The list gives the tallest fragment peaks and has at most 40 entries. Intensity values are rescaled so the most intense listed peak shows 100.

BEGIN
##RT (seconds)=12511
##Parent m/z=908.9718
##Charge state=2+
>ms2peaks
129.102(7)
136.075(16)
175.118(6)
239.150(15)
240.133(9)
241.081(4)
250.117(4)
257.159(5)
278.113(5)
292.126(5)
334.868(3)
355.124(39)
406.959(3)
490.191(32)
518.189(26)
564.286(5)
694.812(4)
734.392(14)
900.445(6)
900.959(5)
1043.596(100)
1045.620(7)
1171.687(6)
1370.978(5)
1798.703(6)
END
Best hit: [-17.0265]-QENYQKPLVAVQFNR
Confidence: confident
Elemental formula: C82H125N23O24
Backbone bonds with an ion: 8 of 14
Measured neutral mass: 1815.929 Da
Peak assignments: {"y1 +R": 175.12, "y4 +QFN": 564.29, "y6 +AV": 734.39, "y9 +PLV": 1043.60, "y10 +K": 1171.69, "b2 +[-17.0265]-QE": 241.08, "b3 +N": 355.12, "b4 +Y": 518.19, "a4": 490.19, "NY-CO internal": 250.12, "QK internal": 257.16, "NY internal": 278.11, "YQ internal": 292.13, "imm(Y)": 136.08}

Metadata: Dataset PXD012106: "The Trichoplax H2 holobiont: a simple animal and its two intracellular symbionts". Species of origin: Trichoplax sp. H2. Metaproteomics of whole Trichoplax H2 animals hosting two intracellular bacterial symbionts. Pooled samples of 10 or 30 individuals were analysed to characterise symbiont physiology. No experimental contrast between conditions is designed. Experimental condition: material: whole animals. Enzyme used for proteolysis: trypsin. Fragmentation was carried out by HCD, with Q Exactive as the instrument.